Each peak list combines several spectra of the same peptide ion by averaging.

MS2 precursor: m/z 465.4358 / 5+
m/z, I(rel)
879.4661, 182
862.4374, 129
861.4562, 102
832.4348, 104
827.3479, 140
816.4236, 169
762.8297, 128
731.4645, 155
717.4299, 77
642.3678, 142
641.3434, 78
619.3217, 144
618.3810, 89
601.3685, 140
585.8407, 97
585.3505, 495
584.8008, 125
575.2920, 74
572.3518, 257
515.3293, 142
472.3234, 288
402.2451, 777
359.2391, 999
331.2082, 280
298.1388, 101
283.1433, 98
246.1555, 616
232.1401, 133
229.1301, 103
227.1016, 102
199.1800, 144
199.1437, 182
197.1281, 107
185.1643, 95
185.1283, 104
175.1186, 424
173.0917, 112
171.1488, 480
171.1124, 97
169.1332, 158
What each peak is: 171.1488 is a2, 175.1186 is y1, 199.1437 is b2, 229.1301 is y2-NH3, 246.1555 is y2, 298.1388 is internal PEA, 359.2391 is y3, 472.3234 is y4, 601.3685 is y5
Candidate peptides:
* VVMSNHDFHKTPEAEEIIAR | 0.90
Source protein: 3-dehydroquinate dehydratase (aroD, P05194); Protein positions: 138-157; Taxon: Escherichia coli

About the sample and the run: Sample origin: Escherichia coli. Fragmentation type: HCD.